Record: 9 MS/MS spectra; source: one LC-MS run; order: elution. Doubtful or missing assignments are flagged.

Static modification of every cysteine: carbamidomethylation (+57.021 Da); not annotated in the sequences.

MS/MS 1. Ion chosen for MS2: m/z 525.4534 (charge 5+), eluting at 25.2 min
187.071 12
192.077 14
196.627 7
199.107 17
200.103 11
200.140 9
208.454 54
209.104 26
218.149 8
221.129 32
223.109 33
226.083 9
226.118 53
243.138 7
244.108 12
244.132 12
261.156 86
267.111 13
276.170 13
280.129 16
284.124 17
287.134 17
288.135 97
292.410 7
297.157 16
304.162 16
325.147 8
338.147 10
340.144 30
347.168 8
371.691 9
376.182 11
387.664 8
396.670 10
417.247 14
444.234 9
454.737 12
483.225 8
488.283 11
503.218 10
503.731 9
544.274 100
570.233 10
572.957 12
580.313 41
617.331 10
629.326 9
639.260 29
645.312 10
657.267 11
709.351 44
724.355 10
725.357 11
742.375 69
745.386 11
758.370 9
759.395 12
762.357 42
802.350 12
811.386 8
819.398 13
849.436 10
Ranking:
1) MAHETSYSAQFKGEANKPTPADNK with an M+1 precursor (0.80)
2) MAHETSYSAQFKGEAN[Deamidated]KPTPADNK (0.10)
Assigned peaks (top candidate): 244.13 = y_2-17; 261.16 = y_2; 284.12 = internal-PAD; 287.13 = internal-SAQ; 338.15 = internal-AHE; 340.14 = b_3; 371.69 = y_7^2; 376.18 = y_3; 544.27 = y_5; 570.23 = b_5; 639.26 = b_6-18; 645.31 = y_6; 657.27 = b_6; 724.36 = y_7-18; 725.36 = y_7-17; 742.38 = y_7; 849.44 = y_16-18^2

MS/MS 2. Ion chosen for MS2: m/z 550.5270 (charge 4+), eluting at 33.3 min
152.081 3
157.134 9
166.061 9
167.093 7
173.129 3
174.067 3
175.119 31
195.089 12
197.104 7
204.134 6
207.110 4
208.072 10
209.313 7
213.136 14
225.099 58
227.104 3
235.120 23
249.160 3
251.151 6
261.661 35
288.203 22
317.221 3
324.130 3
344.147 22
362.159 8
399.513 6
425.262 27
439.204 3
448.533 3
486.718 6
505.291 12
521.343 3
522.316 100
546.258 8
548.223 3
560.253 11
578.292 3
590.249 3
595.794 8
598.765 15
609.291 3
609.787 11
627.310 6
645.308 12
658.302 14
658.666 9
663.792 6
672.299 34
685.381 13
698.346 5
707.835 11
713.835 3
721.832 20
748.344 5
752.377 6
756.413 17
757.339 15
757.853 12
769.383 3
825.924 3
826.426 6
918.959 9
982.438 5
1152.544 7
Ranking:
1) SHHGEHERPEFVAYPHLR with an M+1 precursor (0.99)
Modified residues: none | Formula: C98H140N32O27 | Theoretical neutral mass: 2197.0566 Da | Bonds covered: 11 of 17 | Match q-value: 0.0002
Assigned peaks: 167.09 = internal-HG-28; 175.12 = y_1; 195.09 = internal-HG; 197.10 = a_2; 213.14 = y_3^2; 225.10 = b_2; 227.10 = internal-PE; 235.12 = internal-PH; 251.15 = internal-HL; 261.66 = y_4^2; 288.20 = y_2; 324.13 = internal-HGE; 344.15 = b_3-18; 362.16 = b_3; 399.51 = b_10^3; 425.26 = y_3; 448.53 = b_11^3; 505.29 = y_4-17; 522.32 = y_4; 548.22 = b_5; 590.25 = b_10-17^2; 598.77 = b_10^2; 658.67 = y_16^3; 663.79 = b_11-17^2; 672.30 = b_11^2; 685.38 = y_5; 721.83 = b_12^2; 748.34 = b_13-18^2; 756.41 = y_6; 825.92 = y_13^2; 826.43 = y_13^2 13C; 918.96 = y_15^2

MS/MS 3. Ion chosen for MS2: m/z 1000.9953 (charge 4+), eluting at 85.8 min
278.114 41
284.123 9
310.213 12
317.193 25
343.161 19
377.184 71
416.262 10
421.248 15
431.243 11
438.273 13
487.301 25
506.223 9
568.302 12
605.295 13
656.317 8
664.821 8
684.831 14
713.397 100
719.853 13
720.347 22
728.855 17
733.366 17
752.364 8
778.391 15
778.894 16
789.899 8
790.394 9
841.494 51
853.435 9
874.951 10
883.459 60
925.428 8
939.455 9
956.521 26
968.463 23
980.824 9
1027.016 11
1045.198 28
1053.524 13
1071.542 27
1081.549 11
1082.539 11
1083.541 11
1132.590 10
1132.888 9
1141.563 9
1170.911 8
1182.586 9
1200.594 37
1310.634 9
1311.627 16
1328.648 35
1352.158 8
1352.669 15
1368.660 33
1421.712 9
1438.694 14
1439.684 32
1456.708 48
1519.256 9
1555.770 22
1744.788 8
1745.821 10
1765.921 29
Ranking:
1) VYNLDFNPPHVHGIDDITGEPLVQQEDDKPEAVAAR with an M+2 precursor (0.70)
2) VYNLDFN[Deamidated]PPHVHGIDDITGEPLVQQEDDKPEAVAAR with an M+1 precursor (0.25)
Assigned peaks (top candidate): 278.11 = internal-YN; 284.12 = internal-GEP; 310.21 = internal-PLV; 317.19 = y_3; 343.16 = internal-NLD; 377.18 = b_3; 416.26 = y_4; 421.25 = y_8^2; 431.24 = internal-PPHV; 438.27 = internal-PLVQ; 487.30 = y_5; 506.22 = internal-YNLD; 568.30 = internal-PPHVH; 605.30 = b_5; 656.32 = y_12-17^2; 664.82 = y_12^2; 713.40 = y_7; 719.85 = y_13-18^2; 720.35 = y_13-17^2; 728.86 = y_13^2; 752.36 = b_6; 778.39 = y_14^2; 778.89 = y_14^2 13C; 841.49 = y_8; 874.95 = y_16-17^2; 883.46 = y_16^2; 939.46 = y_17-17^2; 956.52 = y_9; 1027.02 = y_19^2; 1045.20 = y_29^3; 1053.52 = y_10-18; 1071.54 = y_10; 1182.59 = y_11-18; 1200.59 = y_11; 1310.63 = y_12-18; 1311.63 = y_12-17; 1328.65 = y_12; 1352.16 = y_25^2; 1352.67 = y_25^2 13C; 1438.69 = y_13-18; 1439.68 = y_13-17; 1456.71 = y_13; 1555.77 = y_14; 1765.92 = y_16

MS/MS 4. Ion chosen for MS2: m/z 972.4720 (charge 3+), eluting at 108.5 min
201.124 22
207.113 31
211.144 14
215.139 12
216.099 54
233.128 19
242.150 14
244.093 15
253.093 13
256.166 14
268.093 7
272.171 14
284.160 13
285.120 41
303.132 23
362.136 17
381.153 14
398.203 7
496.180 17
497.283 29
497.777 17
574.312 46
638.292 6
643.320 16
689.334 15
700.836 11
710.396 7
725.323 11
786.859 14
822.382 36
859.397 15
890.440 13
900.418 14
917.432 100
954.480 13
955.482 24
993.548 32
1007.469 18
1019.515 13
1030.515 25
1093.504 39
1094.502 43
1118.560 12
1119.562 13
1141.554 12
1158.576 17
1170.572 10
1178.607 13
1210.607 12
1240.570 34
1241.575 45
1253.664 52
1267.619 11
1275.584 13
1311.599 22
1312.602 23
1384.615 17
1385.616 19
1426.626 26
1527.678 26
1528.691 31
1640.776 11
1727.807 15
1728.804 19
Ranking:
1) DQHDTFFLRDPAEALQLPMDYVHR with an M+1 precursor (0.90)
Modified residues: none | Formula: C130H192N36O39S | Theoretical neutral mass: 2913.3868 Da | Bonds covered: 11 of 23 | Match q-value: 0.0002
Assigned peaks: 216.10 = a_2; 244.09 = b_2; 381.15 = b_3; 496.18 = b_4; 574.31 = y_4; 638.29 = b_10^2; 689.33 = y_5; 786.86 = b_13^2; 822.38 = b_14^2; 917.43 = y_7; 1030.52 = y_8; 1141.55 = y_9-17; 1158.58 = y_9; 1275.58 = b_10

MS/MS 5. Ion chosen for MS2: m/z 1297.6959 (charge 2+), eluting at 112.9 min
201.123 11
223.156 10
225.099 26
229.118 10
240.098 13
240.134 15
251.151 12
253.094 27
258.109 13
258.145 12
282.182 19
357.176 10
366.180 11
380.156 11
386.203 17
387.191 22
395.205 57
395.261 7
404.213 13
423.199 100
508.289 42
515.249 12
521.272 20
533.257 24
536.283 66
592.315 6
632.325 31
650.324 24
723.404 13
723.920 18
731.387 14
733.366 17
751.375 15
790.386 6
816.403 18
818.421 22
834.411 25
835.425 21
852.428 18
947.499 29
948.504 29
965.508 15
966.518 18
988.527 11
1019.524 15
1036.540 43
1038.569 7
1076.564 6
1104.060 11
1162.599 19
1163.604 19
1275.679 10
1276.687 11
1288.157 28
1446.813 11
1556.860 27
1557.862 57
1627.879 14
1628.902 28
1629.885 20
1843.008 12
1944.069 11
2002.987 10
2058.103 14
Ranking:
1) AVDHINTTIAPALISSGLSVVEQEK with an M+2 precursor (0.99)
Modified residues: none | Formula: C113H190N30O39 | Theoretical neutral mass: 2591.3806 Da | Bonds covered: 15 of 24 | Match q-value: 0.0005
Assigned peaks: 201.12 = internal-IS; 223.16 = internal-HI-28; 225.10 = internal-DH-28; 229.12 = internal-VE; 240.10 = internal-EQ-18; 240.13 = internal-APA; 251.15 = internal-HI; 253.09 = internal-DH; 258.11 = internal-EQ; 258.15 = a_3; 282.18 = internal-IAP; 357.18 = internal-VEQ; 366.18 = internal-DHI; 386.20 = y_3-18; 387.19 = y_3-17; 395.21 = a_4; 404.21 = y_3; 423.20 = b_4; 508.29 = a_5; 515.25 = y_4-18; 533.26 = y_4; 536.28 = b_5; 632.33 = y_5; 650.32 = b_6; 731.39 = y_6; 733.37 = b_7-18; 751.38 = b_7; 818.42 = y_7; 834.41 = b_8-18; 852.43 = b_8; 947.50 = b_9-18; 948.50 = b_9-18 13C; 965.51 = b_9; 966.52 = b_9 13C; 988.53 = y_9; 1019.52 = b_10-17; 1036.54 = b_10; 1162.60 = y_11; 1163.60 = y_11 13C; 1275.68 = y_12; 1276.69 = y_12 13C; 1556.86 = y_15; 1557.86 = y_15 13C; 1627.88 = y_16; 1944.07 = b_20-17

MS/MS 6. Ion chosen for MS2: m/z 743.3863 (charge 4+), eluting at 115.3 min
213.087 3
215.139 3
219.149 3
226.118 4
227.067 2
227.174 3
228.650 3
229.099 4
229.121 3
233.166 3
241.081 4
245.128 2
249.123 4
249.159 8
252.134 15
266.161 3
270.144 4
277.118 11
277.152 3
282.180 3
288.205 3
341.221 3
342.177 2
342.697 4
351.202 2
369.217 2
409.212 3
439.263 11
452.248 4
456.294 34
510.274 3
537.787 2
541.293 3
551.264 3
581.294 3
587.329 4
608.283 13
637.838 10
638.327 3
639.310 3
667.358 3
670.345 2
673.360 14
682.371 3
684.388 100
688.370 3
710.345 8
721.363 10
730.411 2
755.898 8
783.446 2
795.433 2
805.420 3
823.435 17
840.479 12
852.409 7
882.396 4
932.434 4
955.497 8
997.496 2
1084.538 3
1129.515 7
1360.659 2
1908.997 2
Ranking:
1) HKSEVEIPATVTAFVFEEDGVPMPALR with an M+1 precursor (0.99)
Modified residues: none | Formula: C134H209N33O41S | Theoretical neutral mass: 2968.5004 Da | Bonds covered: 15 of 26 | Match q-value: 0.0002
Assigned peaks: 228.65 = y_4^2; 229.10 = internal-PM; 249.12 = internal-FE-28; 252.13 = internal-PAT-18; 266.16 = b_2; 270.14 = internal-PAT; 277.12 = internal-FE; 282.18 = internal-IPA; 288.21 = y_2; 342.70 = y_6^2; 439.26 = y_4-17; 456.29 = y_4; 510.27 = internal-PMPAL; 537.79 = b_10-18^2; 581.29 = b_5; 587.33 = y_5; 637.84 = b_12-18^2; 638.33 = b_12-17^2; 667.36 = y_6-17; 673.36 = b_13-18^2; 682.37 = b_13^2; 684.39 = y_6; 710.35 = b_6; 721.36 = y_13-18^2; 755.90 = b_14^2; 783.45 = y_7; 795.43 = a_7; 805.42 = b_15^2; 823.44 = b_7; 840.48 = y_8; 955.50 = y_9; 1084.54 = y_10; 1360.66 = y_12

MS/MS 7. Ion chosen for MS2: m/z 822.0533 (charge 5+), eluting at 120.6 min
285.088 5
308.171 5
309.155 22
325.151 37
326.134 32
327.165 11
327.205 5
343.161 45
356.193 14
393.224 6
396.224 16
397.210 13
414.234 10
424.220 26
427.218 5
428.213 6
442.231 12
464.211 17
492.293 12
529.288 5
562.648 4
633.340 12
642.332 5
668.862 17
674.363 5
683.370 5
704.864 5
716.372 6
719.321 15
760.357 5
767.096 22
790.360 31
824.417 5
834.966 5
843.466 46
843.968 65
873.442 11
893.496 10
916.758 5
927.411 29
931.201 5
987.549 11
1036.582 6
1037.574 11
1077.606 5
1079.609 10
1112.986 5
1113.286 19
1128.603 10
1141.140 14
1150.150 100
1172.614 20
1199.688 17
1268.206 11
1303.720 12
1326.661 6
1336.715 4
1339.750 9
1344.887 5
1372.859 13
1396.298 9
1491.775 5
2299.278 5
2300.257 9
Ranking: no reliable match

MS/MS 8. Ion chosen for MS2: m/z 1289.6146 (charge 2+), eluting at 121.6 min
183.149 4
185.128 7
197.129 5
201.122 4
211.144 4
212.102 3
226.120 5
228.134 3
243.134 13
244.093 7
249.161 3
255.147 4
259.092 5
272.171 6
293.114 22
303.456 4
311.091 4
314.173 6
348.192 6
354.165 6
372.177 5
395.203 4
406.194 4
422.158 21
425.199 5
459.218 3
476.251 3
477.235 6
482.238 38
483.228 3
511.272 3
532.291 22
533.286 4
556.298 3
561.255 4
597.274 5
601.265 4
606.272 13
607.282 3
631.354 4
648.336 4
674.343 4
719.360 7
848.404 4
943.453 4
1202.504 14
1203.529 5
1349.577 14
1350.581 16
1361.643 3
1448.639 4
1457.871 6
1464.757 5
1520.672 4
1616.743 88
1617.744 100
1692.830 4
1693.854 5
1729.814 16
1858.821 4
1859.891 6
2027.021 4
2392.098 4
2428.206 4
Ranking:
1) ALYEELELPAVFGQYQEDSYGR with an M+1 precursor (0.99)
Modified residues: none | Formula: C117H169N27O39 | Theoretical neutral mass: 2576.2071 Da | Bonds covered: 12 of 21 | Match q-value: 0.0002
Assigned peaks: 185.13 = b_2; 348.19 = b_3; 354.17 = internal-EEL-18; 372.18 = internal-EEL; 395.20 = y_3; 406.19 = internal-LYE; 422.16 = internal-YEE; 459.22 = b_4-18; 477.24 = b_4; 482.24 = y_4; 606.27 = b_5; 719.36 = b_6; 848.40 = b_7; 1202.50 = y_10; 1349.58 = y_11; 1350.58 = y_11 13C; 1448.64 = y_12; 1616.74 = y_14; 1617.74 = y_14 13C; 1729.81 = y_15

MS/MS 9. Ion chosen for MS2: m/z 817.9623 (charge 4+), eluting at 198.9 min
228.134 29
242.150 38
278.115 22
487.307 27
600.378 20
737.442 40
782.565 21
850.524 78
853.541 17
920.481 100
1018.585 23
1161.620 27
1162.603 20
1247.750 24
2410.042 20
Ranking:
1) VVSHPITGEIQLQINYDLGNLIIHILQAR with an M+1 precursor (0.65)
2) VVSHPITGEIQLQIN[Deamidated]YDLGNLIIHILQAR (0.15)
Assigned peaks (top candidate): 228.13 = internal-IN; 242.15 = internal-IQ; 278.12 = internal-NY; 487.31 = y_4; 600.38 = y_5; 737.44 = y_6; 850.52 = y_7; 920.48 = b_9; 1161.62 = b_11; 1247.75 = y_11

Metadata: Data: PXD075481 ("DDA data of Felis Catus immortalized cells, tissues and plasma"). Taxon: Felis catus. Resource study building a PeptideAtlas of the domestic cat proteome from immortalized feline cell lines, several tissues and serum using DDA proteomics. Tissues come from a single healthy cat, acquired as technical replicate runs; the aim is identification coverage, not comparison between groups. The protease used was trypsin. Fragmentation was carried out by HCD, with Q Exactive HF as the instrument.